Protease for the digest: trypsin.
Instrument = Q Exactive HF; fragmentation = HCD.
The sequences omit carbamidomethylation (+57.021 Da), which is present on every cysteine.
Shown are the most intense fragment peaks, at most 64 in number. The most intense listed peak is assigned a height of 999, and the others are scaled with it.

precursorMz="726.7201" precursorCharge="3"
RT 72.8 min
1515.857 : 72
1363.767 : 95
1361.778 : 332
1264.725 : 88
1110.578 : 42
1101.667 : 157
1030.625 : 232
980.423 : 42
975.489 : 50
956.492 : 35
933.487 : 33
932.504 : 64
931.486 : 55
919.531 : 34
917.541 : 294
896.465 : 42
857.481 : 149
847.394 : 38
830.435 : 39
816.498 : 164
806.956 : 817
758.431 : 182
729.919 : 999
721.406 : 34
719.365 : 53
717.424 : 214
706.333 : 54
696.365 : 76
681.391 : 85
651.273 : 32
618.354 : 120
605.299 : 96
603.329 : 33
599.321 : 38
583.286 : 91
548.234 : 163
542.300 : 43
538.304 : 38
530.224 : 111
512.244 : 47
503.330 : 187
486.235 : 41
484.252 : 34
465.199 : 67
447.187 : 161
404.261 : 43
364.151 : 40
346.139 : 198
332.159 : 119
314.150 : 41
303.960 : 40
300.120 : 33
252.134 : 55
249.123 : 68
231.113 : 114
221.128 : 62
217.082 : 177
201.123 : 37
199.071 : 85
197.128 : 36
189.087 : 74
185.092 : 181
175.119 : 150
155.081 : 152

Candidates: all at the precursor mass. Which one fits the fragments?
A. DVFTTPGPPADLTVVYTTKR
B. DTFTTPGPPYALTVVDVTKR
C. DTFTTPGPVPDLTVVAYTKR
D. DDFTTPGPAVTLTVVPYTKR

The answer is DTFTTPGPPYALTVVDVTKR, option B.

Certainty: very high
Matched peaks: {"y13++": 729.919, "y15++": 806.956, "y12": 1361.778, "y8": 917.541, "y9": 1030.625, "y6": 717.424, "b3-H2O": 346.139, "y4": 503.330, "y14++": 758.431, "b2": 217.082, "y7": 816.498, "b5-H2O": 548.234, "b4-H2O": 447.187, "y10": 1101.667, "internal-PG": 155.081, "y1": 175.119, "y16++": 857.481, "y5": 618.354, "internal-PYA": 332.159, "internal-TF-H2O": 231.113, "internal-PGPPYA": 583.286, "y11": 1264.725, "b2-H2O": 199.071, "y12++": 681.391, "a2": 189.087, "y14": 1515.857, "internal-TF": 249.123, "b4": 465.199, "internal-TF-CO": 221.128, "internal-PGP": 252.134, "internal-PPYAL": 542.300, "y3": 404.261, "b3": 364.151, "internal-TV": 201.123, "y13-NH3++": 721.406}